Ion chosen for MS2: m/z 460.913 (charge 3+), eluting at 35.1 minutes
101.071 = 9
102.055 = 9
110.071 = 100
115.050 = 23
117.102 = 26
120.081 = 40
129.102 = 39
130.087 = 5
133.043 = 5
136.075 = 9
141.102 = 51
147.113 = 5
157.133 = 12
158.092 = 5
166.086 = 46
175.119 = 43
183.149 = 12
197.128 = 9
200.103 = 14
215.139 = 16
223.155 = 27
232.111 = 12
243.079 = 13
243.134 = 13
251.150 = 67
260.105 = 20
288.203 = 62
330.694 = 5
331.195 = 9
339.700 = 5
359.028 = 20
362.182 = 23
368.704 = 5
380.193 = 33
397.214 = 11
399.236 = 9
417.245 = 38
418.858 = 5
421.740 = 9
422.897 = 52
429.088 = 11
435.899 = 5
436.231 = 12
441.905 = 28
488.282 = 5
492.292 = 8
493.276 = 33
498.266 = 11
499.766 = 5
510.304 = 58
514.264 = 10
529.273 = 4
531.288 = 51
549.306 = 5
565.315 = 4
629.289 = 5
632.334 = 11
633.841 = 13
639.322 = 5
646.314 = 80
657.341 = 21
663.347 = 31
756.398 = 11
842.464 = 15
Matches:
- HLELK(gg)DNELR (99%)
Modifications: a diglycine remnant of ubiquitin on K5
Elemental formula: C58H97N19O20
Monoisotopic mass: 1379.7157 Da
Organism: Mus musculus
Neutral mass: 1379.717 Da
Annotated peaks: {"y(1)": 175.12, "y(2)": 288.20, "y(3)": 417.25, "y(4)": 531.29, "y(5)": 646.31, "b(2)": 251.15, "b(3)": 380.19, "b(4)": 493.28, "y(1)-NH3": 158.09, "y(3)-H2O": 399.24, "y(4)-NH3": 514.26, "y(5)-NH3": 629.29, "b(3)-H2O": 362.18, "a(2)": 223.16, "int LE-CO": 215.14, "int LE": 243.13, "immonium E": 102.06, "immonium H": 110.07}

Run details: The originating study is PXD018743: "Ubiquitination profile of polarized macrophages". Biological source: Mus musculus. The sample: material: macrophages; treatment: lipopolysaccharide; extract: K-ε-GG ubiquitin remnant peptide enrichment. Proteolytic enzyme: trypsin. Acquisition details: instrument Q Exactive, fragmentation HCD.